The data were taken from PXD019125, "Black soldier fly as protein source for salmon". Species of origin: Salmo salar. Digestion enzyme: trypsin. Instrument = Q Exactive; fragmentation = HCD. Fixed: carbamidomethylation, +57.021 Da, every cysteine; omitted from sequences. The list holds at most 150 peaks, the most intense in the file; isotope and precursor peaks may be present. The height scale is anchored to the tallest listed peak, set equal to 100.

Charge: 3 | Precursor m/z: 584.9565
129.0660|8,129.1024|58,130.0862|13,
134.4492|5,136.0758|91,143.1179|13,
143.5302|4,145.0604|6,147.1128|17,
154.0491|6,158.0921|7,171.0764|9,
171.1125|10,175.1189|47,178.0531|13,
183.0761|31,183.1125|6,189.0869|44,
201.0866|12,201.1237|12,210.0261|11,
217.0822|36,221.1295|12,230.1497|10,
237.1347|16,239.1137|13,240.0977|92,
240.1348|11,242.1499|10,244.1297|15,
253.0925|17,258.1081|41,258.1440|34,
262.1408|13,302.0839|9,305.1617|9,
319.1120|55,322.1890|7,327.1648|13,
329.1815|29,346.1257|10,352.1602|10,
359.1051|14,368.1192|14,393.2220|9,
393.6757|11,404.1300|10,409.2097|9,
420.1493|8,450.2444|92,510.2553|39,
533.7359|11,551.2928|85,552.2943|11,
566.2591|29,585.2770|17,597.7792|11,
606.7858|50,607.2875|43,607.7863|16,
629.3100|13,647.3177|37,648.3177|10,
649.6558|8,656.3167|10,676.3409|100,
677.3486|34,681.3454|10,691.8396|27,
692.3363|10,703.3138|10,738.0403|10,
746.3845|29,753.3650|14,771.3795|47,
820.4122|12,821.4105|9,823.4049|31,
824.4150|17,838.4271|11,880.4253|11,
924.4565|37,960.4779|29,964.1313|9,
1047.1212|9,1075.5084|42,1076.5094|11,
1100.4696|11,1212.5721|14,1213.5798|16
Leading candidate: [Acetyl]-ASGIAVHDDVVHTFDK - firm
Elemental formula: C77H117N21O26; Calculated mass: 1751.8479 Da; Precursor error: -0.1 ppm; Intensity explained: 41%; Protein: Cofilin-2 (COF2, B9ELX6); Neutral mass: 1751.848 Da; Order taken from the database: D9-V10
Explained peaks:
mz,ion
147.1128,y1+
262.1408,y2+
409.2097,y3+
510.2553,y4+
647.3177,y5+
746.3845,y6+
960.4779,y8+
1075.5084,y9+
1212.5721,y10+
606.7858,y10++
656.3167,y11++
691.8396,y12++
820.4122,y15++
201.0866,b2+
258.1081,b3+
129.1024,y1-H2O+
130.0862,y1-NH3+
244.1297,y2-H2O+
629.3100,y5-H2O+
597.7792,y10-H2O++
183.0761,b2-H2O+
240.0977,b3-H2O+
240.1348,SGI-H2O internal
242.1499,GIA internal
258.1440,SGI internal
329.1815,SGIA internal
352.1602,VHD internal
368.1192,HDD internal
607.2875,y10++ M+1
607.7863,y10++ M+2
648.3177,y5+ M+1
692.3363,y12++ M+1
1076.5094,y9+ M+1
1213.5798,y10+ M+1